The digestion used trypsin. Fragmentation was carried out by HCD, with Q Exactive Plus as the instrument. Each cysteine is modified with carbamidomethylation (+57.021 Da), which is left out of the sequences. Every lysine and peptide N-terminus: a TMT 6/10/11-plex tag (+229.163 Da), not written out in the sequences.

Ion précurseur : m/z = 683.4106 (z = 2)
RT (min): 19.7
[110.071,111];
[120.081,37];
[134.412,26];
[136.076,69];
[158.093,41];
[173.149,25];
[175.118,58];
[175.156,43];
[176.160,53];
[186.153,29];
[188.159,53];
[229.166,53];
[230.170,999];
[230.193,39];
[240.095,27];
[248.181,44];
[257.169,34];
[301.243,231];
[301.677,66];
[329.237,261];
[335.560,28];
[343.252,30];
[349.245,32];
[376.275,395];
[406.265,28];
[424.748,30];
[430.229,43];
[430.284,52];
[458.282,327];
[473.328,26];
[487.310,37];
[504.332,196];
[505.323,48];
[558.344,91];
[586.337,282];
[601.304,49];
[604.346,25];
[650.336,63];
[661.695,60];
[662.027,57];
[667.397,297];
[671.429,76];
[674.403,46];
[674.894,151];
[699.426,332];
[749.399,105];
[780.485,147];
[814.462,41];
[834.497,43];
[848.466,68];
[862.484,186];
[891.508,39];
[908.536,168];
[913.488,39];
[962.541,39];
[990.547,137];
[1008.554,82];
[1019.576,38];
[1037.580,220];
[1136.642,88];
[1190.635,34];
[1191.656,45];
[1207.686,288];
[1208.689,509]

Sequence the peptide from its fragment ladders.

The precursor has m/z 683.4106 and charge 2+, which gives a neutral mass of 1364.807 Da.

y series, C-terminal end first, starting from the mass of water plus a proton (19.018):
y1 376.275: +357.257 = K(+229.16)
y2 504.332: +128.057 = Q
y3 667.397: +163.065 = Y
y4 780.485: +113.088 = L/I
y5 908.536: +128.051 = Q
y6 1037.580: +129.044 = E
The gap from the last y ion to the whole peptide (MH+) is 328.23, which corresponds to V with the terminal +229.16

We read the b series from the N-terminus, starting from a proton (1.007):
b1 329.237: +328.230 = V with the terminal +229.16
b2 458.282: +129.045 = E
b3 586.337: +128.055 = Q
b4 699.426: +113.089 = L/I
b5 862.484: +163.058 = Y
b6 990.547: +128.063 = Q
Remaining mass between the last b ion and MH+ - H2O: 357.26 = K(+229.16)

The spectrum is assigned to VEQLYQK, calculated mass 1364.807 Da. The ladders do not distinguish L from I.

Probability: 99%
Matched peaks:
mz,ion
230.170,cleaved tag
376.275,y1
699.426,b4
458.282,b2
667.397,y3
586.337,b3
329.237,b1
301.243,a1
1037.580,y6
504.332,y2
862.484,b5
908.536,y5
674.894,precursor-NH3(2+)
780.485,y4
990.547,b6
558.344,a3
671.429,a4
136.076,imm Y
430.284,a2
674.403,precursor-H2O(2+)
891.508,y5-NH3
1019.576,y6-H2O
487.310,y2-NH3